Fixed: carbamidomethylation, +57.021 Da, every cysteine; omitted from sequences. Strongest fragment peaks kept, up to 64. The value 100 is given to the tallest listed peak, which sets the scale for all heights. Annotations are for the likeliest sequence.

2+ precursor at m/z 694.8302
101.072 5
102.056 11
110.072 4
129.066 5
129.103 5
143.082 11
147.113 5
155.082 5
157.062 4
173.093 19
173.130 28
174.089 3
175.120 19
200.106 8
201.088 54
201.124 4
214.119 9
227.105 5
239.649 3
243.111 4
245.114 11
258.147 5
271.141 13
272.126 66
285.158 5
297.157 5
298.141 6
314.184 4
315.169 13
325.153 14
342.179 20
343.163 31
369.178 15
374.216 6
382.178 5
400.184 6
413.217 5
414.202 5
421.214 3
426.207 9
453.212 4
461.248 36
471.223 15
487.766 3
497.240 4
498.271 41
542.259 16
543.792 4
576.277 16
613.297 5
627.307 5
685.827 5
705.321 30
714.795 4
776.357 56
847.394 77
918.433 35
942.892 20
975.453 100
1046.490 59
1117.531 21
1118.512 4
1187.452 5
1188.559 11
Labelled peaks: 175.12 is y1; 374.22 is y4; 461.25 is y5; 576.28 is y6; 705.32 is y7; 776.36 is y8; 847.39 is y9; 918.43 is y10; 975.45 is y11; 1046.49 is y12; 1117.53 is y13; 1188.56 is y14; 201.09 is b2; 272.13 is b3; 343.16 is b4; 414.20 is b5; 471.22 is b6; 542.26 is b7; 613.30 is b8; 325.15 is b4-H2O; 453.21 is b6-H2O; 173.09 is a2; 315.17 is a4; 685.83 is p-H2O²⁺; 101.07 is internal AG-CO; 129.07 is internal AG; 143.08 is internal AA; 200.11 is internal AAG; 214.12 is internal AAA; 271.14 is internal AAAG; 102.06 is immonium E
First choice: AEAAAGAAAEDSGAAR 0.99
PTMs: none
Molecular formula: C54H89N19O24
Calculated monoisotopic mass: 1387.6328 Da
Precursor mass error: +9.4 ppm
Explained intensity: 75%
Cleavages seen: 12 of 15
Taxon: Homo sapiens
Neutral mass: 1387.646 Da

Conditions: Sample source (organism): Homo sapiens. Note that fragmentation was by HCD.